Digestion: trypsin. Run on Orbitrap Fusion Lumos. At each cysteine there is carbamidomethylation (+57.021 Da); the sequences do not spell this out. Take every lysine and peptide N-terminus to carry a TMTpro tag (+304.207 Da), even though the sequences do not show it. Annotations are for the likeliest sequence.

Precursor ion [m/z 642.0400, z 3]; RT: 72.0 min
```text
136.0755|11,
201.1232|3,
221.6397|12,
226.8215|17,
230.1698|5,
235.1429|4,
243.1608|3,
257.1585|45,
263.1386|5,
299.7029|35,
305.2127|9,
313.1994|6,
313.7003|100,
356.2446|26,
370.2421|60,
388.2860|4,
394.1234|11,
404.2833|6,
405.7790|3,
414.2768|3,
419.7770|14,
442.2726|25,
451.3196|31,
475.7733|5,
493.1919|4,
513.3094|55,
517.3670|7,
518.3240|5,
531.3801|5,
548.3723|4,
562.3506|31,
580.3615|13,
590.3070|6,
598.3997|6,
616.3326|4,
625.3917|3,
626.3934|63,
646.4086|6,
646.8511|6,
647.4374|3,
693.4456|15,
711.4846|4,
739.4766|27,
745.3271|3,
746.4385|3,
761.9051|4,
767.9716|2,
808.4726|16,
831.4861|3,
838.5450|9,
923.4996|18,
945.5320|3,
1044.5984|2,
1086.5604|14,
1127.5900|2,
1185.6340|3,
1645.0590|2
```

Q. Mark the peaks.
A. y1 at 451.3196; y2 at 580.3615; y3 at 693.4456; y4 at 808.4726; y5 at 923.4996; y6 at 1086.5604; y7 at 1185.6340; b1 at 442.2726; b1(2+) at 221.6397; b2 at 513.3094; b2(2+) at 257.1585; b3 at 626.3934; b3(2+) at 313.7003; b4 at 739.4766; b4(2+) at 370.2421; b5 at 838.5450; b5(2+) at 419.7770; b8(2+) at 616.3326; y2-H2O at 562.3506; a1 at 414.2768; a3 at 598.3997; a4 at 711.4846; int VY-CO at 235.1429; int VY at 263.1386; int YDD at 394.1234; int VYDD at 493.1919; Y immonium at 136.0755; cleaved tag at 305.2127

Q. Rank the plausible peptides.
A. HALIVYDDLT(+27.99)K, strong, 90%

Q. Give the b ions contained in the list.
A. b1, b2, b3, b4, b5 and b8.

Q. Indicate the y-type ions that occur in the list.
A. y1, y2, y3, y4, y5, y6 and y7.

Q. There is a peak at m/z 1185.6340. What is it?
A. The ion observed at m/z 1185.6340 is y7. It represents the last 7 residues (VYDDLTK), charge 1+.